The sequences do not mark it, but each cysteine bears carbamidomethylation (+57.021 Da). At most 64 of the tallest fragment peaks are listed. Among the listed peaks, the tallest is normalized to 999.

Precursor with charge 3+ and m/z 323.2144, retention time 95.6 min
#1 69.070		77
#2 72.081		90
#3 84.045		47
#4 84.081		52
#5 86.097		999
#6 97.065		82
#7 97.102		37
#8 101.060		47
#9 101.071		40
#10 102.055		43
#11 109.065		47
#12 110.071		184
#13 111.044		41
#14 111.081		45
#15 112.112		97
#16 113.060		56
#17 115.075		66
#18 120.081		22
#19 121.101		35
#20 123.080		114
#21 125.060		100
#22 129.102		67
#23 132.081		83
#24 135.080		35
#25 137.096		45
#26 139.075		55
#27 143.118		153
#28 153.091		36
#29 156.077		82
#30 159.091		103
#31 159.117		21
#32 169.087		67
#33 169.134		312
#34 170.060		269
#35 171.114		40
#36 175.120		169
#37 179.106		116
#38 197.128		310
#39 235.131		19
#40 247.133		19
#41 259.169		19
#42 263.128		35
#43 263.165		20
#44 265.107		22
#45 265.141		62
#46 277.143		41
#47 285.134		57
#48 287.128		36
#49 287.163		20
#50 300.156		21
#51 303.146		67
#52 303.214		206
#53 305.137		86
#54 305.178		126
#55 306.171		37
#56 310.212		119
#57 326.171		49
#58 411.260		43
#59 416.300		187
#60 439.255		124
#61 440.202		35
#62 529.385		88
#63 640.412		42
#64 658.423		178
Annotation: 86.097 [L/I immonium]; 169.134 [a2]; 197.128 [b2]; 303.214 [y2]; 416.300 [y3]; 658.423 [y5]; 175.120 [y1]; 143.118 [int. GI-CO]; 439.255 [b4]; 310.212 [b3]; 112.112 [a1]; 529.385 [y4]; 84.081 [K-NH3 immonium]; 84.045 [E-H2O immonium]; 102.055 [E immonium]; 411.260 [a4]; 640.412 [y5-H2O]; 171.114 [int. GI]; 300.156 [int. GIE]
Candidates, best first: {"[Delta:H(2)C(2)]-IGIEIIKR": "probable"}
Calculated mass: 966.6226 Da
Source protein: 60 kDa heat shock protein, mitochondrial (Hspd1, P63038)
Position in protein: 463-470

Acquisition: Sample from Mus musculus. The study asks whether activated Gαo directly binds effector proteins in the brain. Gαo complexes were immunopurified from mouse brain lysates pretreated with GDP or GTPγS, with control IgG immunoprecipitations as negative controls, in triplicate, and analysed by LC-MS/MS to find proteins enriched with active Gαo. The sample: material: whole brain lysate immunoprecipitate; treatment: anti-Gαo IP, GDP; dose: 100 µM nucleotide; extract: gel plug in-gel tryptic digest. enzyme=trypsin. Note that the instrument was Q Exactive Plus.